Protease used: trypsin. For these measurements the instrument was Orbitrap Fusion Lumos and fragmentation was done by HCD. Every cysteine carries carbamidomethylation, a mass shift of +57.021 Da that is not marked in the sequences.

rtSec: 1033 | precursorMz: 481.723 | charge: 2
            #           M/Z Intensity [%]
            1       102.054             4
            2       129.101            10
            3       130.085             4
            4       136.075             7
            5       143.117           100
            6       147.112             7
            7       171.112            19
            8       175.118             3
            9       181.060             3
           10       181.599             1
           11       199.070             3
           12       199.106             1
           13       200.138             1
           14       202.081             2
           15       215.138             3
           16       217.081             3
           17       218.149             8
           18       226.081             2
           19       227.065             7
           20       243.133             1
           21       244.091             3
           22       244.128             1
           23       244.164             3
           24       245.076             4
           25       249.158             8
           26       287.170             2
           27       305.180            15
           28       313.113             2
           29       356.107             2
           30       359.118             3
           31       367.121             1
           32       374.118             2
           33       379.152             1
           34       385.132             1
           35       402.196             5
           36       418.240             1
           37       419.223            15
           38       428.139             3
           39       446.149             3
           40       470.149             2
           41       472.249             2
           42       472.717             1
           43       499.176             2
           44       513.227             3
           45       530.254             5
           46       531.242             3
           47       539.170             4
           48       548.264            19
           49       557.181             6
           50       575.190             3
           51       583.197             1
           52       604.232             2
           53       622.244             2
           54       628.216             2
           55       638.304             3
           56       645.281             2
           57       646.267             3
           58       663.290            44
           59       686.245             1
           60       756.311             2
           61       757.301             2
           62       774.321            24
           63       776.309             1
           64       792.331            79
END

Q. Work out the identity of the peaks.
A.
143.117 → a2
792.331 → y7
663.290 → y6
774.321 → y7-H2O
171.112 → b2
548.264 → y5
419.223 → y4
305.180 → y3
129.101 → y1-H2O
218.149 → y2
147.112 → y1
227.065 → int(ED-H2O)
530.254 → y5-H2O
402.196 → y4-NH3
245.076 → int(ED)
102.054 → Imm-E
130.085 → y1-NH3
446.149 → int(DENS)
215.138 → int(LE-CO)
217.081 → int(ED-CO)
244.091 → int(EN)
646.267 → y6-NH3
359.118 → int(DEN)
531.242 → y5-NH3
356.107 → int(EDE-H2O)
202.081 → int(NS)
374.118 → int(EDE)
645.281 → y6-H2O
287.170 → y3-H2O
226.081 → int(EN-H2O)
472.717 → prec-H2O++
200.138 → y2-H2O
243.133 → int(LE)

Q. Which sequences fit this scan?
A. GLEDENSAK
Conf.: 99%
Not ruled out: n/a

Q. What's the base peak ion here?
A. The signal at m/z 143.117 corresponds to a2, namely the first 2 residues (GL), charge 1+, minus CO.

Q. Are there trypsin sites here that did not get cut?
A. None present.

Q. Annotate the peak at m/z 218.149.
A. mz=218.149; ion=y2; description=the last 2 residues (AK), charge 1+

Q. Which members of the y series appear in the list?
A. y1, y2, y3, y4, y5, y6 and y7.